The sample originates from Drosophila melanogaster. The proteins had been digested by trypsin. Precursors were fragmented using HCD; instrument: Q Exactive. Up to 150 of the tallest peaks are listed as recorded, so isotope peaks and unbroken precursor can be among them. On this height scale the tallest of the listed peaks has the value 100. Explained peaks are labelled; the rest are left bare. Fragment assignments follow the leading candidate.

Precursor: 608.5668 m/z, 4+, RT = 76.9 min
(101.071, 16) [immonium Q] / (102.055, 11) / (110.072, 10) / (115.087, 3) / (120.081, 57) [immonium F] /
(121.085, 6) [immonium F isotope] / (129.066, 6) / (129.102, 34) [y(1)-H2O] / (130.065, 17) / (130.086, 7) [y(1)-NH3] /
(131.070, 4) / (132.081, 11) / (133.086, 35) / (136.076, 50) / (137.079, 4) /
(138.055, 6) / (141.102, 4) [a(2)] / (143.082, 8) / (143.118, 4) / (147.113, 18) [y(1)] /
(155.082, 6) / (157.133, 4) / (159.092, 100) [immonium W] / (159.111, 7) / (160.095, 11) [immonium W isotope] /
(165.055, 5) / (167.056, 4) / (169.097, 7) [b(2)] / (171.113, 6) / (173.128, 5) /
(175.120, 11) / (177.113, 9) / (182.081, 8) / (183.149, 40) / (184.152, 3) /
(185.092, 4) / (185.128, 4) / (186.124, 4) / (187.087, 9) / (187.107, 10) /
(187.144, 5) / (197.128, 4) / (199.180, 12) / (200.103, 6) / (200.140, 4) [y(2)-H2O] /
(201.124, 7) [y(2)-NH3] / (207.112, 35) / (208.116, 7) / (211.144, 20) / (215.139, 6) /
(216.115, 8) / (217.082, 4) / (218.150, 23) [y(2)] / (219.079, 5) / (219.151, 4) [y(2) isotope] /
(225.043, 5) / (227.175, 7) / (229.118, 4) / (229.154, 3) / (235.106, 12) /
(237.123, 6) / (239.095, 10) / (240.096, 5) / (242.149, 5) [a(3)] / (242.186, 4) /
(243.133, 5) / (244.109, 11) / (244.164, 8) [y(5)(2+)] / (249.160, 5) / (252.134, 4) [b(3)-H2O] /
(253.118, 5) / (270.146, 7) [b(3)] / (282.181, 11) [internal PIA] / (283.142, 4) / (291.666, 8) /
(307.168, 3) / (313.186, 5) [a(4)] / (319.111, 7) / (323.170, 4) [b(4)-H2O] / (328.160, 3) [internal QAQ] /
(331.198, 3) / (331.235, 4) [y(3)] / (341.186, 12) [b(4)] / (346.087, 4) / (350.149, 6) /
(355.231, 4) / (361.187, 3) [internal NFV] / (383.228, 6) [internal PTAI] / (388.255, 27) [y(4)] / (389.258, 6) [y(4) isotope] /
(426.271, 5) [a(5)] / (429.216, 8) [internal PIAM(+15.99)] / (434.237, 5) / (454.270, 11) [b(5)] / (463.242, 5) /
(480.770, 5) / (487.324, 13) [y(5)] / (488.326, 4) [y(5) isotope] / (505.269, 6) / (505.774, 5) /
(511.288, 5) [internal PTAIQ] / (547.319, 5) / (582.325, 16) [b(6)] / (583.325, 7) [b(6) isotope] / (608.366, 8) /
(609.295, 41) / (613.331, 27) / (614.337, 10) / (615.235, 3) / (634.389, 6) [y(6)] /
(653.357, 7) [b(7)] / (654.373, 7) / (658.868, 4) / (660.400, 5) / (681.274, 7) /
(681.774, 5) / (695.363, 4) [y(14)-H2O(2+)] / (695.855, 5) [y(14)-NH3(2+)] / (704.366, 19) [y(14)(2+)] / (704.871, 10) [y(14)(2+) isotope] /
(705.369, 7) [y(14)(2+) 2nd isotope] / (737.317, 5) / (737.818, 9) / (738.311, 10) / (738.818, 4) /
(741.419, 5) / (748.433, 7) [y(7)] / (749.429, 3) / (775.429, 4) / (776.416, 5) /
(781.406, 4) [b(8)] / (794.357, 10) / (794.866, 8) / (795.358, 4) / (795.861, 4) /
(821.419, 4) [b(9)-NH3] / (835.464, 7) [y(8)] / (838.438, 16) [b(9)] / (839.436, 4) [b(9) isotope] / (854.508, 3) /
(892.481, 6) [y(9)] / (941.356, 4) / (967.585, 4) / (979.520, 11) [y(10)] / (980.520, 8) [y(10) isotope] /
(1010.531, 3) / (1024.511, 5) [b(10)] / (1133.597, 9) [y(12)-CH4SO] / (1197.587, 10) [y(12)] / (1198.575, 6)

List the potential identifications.
APTAIQAQGWPIAM(+15.99)SGSNFVGIAK
Certainty: confident, 99%